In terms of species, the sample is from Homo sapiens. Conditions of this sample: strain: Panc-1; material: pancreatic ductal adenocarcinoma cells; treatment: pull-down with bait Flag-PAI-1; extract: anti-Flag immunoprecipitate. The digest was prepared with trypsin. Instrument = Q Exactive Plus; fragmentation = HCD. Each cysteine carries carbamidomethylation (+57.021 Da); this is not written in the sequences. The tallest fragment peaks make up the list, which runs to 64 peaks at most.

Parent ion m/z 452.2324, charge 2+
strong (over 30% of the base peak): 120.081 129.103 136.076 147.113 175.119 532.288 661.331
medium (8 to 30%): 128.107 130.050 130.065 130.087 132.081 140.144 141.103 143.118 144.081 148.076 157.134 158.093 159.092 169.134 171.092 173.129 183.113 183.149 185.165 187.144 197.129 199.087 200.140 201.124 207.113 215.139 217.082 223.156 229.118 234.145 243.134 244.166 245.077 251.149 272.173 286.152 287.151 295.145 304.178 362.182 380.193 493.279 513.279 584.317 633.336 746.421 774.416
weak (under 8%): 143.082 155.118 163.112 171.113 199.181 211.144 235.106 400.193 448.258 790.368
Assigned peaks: 175.119 y1+ +R, 532.288 y4+ +KDN, 661.331 y5+ +E, 774.416 y6+ +L, 243.134 b2+ +EL, 158.093 y1-NH3+, 215.139 a2+
Best hit: ELEKDNR [50%] / EIDNEKR [10%]
Different peptides fit this precursor.
Observed mass: 902.450 Da